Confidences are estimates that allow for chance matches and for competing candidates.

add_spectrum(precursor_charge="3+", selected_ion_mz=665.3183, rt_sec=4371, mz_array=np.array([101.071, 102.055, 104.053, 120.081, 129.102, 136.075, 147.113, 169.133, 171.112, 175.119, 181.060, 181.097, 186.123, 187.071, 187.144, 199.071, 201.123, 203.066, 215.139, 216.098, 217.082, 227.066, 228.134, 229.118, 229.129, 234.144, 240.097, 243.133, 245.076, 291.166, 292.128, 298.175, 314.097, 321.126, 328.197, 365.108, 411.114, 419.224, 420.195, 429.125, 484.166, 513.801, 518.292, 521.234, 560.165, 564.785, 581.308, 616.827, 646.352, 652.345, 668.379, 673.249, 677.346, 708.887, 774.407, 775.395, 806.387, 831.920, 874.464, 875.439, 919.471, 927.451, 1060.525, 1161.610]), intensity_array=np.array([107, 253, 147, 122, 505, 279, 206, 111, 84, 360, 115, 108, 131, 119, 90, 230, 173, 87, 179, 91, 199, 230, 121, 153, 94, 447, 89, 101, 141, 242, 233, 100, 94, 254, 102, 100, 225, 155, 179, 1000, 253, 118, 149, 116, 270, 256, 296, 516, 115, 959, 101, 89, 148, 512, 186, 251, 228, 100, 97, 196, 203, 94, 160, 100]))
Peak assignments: [(147.113, "y1 +K"), (234.144, "y2 +S"), (677.346, "y6"), (806.387, "y7 +E"), (919.471, "y8 +I"), (1161.610, "y11 +GGK"), (581.308, "y11++"), (616.827, "y12++ +A"), (652.345, "y13++ +A"), (708.887, "y14++ +L"), (774.407, "y15++ +M"), (831.920, "y16++ +D"), (875.439, "y17++ +S"), (245.076, "b2 +ED"), (129.102, "y1-H2O"), (227.066, "b2-H2O"), (314.097, "b3-H2O"), (429.125, "b4-H2O"), (560.165, "b5-H2O"), (673.249, "b6-H2O"), (102.055, "a1"), (217.082, "a2"), (186.123, "internal-GK"), (203.066, "internal-DS"), (215.139, "internal-IE-CO"), (228.134, "internal-NL"), (243.133, "internal-IE"), (104.053, "imm M")]
Peptide matches:
* EDSDMLAAGGKIESNLESK, probability 0.99
Chemical formula: C81H136N22O34S
Theoretical neutral mass: 1992.9310 Da
Precursor error: +1.0 ppm
Explained intensity: 58%
Source protein: Reticulon-4 (RTN4, Q9NQC3)
Taxon: Homo sapiens
Precursor neutral mass: 1992.933 Da

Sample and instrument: Organism: Homo sapiens. Conditions of this sample: method: strong cation exchange fractionation; extract: strong cation exchange peptide fraction; fraction: SCX fraction 3. Protein cleavage by trypsin. The experiment used HCD for fragmentation.